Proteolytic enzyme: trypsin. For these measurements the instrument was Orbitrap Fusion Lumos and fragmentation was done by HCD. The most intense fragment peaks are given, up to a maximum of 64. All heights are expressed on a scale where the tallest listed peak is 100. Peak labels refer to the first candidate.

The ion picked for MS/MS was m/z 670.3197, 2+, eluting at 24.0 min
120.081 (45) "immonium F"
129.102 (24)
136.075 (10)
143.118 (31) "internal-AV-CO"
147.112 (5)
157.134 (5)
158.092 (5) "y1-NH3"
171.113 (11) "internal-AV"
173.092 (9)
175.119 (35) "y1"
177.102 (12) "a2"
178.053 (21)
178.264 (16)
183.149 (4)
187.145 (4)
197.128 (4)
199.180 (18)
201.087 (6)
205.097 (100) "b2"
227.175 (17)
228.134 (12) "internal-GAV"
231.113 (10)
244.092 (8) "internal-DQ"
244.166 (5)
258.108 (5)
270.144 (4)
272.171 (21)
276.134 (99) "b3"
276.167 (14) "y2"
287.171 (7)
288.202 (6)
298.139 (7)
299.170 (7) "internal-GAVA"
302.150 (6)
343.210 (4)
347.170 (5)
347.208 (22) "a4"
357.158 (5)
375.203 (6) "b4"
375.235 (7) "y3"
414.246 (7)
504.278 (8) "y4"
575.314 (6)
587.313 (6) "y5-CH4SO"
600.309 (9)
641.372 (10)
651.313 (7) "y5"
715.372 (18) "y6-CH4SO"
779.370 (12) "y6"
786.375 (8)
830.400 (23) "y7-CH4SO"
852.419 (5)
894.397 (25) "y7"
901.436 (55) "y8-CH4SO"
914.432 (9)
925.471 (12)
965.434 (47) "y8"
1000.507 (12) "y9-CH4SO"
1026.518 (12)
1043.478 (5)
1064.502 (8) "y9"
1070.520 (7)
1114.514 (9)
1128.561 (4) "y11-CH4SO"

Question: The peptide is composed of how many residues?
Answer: The peptide has 12 residues.

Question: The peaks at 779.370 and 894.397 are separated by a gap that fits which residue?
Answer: The step is 115.027; aspartate (D) has residue mass 115.027 and matches it.

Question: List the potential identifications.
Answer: FGAVADQM(+15.99)EVTR
Match probability: 99%
Other possibilities: n/a

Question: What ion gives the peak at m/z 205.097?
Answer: The signal at m/z 205.097 is annotated b2: the first 2 residues (FG), charge 1+.

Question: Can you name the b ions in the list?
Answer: b2, b3 and b4.

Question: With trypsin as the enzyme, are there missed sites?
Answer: No site was missed.